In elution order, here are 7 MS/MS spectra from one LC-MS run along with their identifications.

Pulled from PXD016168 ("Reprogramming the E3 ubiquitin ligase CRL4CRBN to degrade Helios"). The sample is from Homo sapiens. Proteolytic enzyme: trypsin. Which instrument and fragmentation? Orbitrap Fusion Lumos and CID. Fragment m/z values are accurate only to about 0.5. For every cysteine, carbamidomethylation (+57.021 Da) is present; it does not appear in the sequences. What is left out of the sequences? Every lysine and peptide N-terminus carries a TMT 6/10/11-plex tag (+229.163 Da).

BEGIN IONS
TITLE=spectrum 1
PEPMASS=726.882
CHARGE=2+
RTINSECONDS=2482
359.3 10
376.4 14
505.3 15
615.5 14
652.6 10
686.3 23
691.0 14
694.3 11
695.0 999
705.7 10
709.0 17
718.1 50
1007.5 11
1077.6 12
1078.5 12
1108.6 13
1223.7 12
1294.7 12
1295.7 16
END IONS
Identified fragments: y1 at 376.4; prec-18^2+ at 718.1
First choice: EQQWM(+15.99)EK, 0.90

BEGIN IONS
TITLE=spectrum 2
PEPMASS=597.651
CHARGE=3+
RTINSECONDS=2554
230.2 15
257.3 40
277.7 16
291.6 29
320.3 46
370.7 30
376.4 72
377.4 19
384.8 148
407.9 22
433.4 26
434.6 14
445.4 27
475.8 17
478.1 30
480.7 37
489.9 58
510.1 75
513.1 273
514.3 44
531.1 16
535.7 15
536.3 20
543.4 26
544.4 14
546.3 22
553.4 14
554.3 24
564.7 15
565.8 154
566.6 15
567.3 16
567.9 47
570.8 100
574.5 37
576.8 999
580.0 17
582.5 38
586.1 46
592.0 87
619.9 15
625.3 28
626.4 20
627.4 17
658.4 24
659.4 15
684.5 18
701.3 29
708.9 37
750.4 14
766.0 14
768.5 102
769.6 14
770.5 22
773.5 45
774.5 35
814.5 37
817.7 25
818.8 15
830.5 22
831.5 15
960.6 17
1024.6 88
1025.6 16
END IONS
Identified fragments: y2^2+ at 257.3; y1 at 376.4; y1 isotope at 377.4; y2 at 513.1; b3 at 543.4; prec-18^3+ at 592.0; b4 at 658.4; b5 at 773.5; y5 at 814.5; b6 at 830.5; b6 isotope at 831.5
First choice: VVDDDGM(+15.99)TSLHK, 0.99

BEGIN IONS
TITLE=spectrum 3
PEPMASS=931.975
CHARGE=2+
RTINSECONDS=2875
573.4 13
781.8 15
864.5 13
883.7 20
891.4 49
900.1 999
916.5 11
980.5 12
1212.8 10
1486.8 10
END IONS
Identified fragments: y5 at 573.4; y8 at 883.7; b7 at 980.5; y12 at 1212.8; y14 at 1486.8
First choice: M(+15.99)NCSAGNPNVVVTVR, 0.90

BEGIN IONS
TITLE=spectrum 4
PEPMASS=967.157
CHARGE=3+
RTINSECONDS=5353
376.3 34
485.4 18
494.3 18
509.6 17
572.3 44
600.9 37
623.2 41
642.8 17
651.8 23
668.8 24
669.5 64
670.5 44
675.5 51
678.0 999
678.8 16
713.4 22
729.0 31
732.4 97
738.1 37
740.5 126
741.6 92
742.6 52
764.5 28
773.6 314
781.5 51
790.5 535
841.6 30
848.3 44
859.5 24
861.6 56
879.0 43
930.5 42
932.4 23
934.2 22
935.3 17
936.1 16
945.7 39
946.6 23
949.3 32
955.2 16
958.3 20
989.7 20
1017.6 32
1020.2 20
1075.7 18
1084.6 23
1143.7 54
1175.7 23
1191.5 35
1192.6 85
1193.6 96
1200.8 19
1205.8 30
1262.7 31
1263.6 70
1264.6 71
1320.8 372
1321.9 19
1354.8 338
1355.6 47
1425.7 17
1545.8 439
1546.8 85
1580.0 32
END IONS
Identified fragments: y1 at 376.3; b3 at 485.4; y11^2+ at 600.9; y4 at 675.5; y13^2+ at 678.0; b14-18^2+ at 729.0; y5 at 732.4; b14^2+ at 738.1; b15-18^2+ at 764.5; b15^2+ at 773.6; y16^2+ at 790.5; y17^2+ at 848.3; b7 at 859.5; y6 at 861.6; b18^2+ at 879.0; b8 at 930.5; y7 at 932.4; b9 at 1017.6; b22^2+ at 1020.2; b23^2+ at 1084.6; y10 at 1143.7; b11 at 1205.8; b27^2+ at 1262.7; b12 at 1320.8; b12 isotope at 1321.9; y13 at 1354.8; y13 isotope at 1355.6; b15 at 1545.8; b15 isotope at 1546.8; y16 at 1580.0
First choice: ALASGTEASSTDPGAPGGPGGAEGPMAK, 0.99

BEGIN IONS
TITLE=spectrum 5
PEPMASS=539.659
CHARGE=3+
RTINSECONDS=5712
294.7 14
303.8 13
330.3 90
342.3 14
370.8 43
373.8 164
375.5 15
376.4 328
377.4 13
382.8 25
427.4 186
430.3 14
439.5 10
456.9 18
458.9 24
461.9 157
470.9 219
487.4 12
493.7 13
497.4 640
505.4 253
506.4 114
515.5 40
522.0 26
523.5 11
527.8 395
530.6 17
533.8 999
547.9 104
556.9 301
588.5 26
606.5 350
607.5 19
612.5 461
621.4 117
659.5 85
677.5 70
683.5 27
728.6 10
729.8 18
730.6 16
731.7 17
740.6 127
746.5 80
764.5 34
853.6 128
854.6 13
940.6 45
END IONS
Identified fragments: b6^2+ at 370.8; y1 at 376.4; y1 isotope at 377.4; y5^2+ at 382.8; b7^2+ at 427.4; y7-18^2+ at 458.9; b8-18^2+ at 461.9; b8^2+ at 470.9; b3-18 or b9-18^2+ at 497.4; y2 at 505.4; b3 at 515.5; prec-18^3+ at 533.8; b10-18^2+ at 547.9; b10^2+ at 556.9; y3-18 at 588.5; y3 at 606.5; y3 isotope at 607.5; b4 at 612.5; b11^2+ at 621.4; y4-18 at 659.5; y4 at 677.5; b5 at 683.5; b6 at 740.6; y5-18 at 746.5; y5 at 764.5; b7 at 853.6; b7 isotope at 854.6; b8 at 940.6
First choice: TALPAGLSATEK, 0.99

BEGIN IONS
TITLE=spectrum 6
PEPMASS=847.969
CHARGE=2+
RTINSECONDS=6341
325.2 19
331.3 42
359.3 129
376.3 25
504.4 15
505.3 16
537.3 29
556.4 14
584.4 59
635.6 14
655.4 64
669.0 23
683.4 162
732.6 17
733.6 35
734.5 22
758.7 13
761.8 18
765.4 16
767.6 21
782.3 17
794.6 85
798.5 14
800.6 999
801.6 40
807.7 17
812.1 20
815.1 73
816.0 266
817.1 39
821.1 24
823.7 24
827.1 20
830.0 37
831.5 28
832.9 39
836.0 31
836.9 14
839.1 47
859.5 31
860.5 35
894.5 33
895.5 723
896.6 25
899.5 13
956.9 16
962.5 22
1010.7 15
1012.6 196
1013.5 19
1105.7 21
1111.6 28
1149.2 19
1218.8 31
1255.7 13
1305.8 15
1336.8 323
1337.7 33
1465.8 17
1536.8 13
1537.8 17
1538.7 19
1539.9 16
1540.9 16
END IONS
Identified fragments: a1 at 331.3; b1 at 359.3; b3 at 584.4; a4 at 655.4; y12^2+ at 669.0; b4 at 683.4; y7 at 800.6; y7 isotope at 801.6; prec-18^2+ at 839.1; b6 at 895.5; b6 isotope at 896.6; y9 at 1012.6; y9 isotope at 1013.5; b8 at 1105.7; y10 at 1111.6; b9 at 1218.8; b10 at 1305.8; y12 at 1336.8; y12 isotope at 1337.7
First choice: EPQVPDPLLSSQR, 0.99

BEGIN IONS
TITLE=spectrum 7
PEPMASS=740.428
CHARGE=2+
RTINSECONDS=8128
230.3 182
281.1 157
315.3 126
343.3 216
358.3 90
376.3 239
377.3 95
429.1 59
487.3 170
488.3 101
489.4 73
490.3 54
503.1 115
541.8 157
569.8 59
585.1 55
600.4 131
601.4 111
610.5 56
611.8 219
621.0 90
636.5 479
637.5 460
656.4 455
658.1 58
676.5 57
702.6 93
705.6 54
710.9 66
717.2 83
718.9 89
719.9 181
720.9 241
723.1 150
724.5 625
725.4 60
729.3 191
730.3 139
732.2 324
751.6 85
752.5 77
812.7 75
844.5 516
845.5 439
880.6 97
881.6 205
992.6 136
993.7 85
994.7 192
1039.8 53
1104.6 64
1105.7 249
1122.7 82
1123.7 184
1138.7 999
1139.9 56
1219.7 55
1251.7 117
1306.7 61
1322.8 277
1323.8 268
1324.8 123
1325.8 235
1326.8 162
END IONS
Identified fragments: b1 at 358.3; y1 at 376.3; b2 at 487.3; b3 at 600.4; y3 at 636.5; b4 at 729.3; y4 at 751.6; b5 at 844.5; y5 at 880.6; y7-17 at 1105.7; y7 at 1122.7
First choice: QELEDFIK, 0.99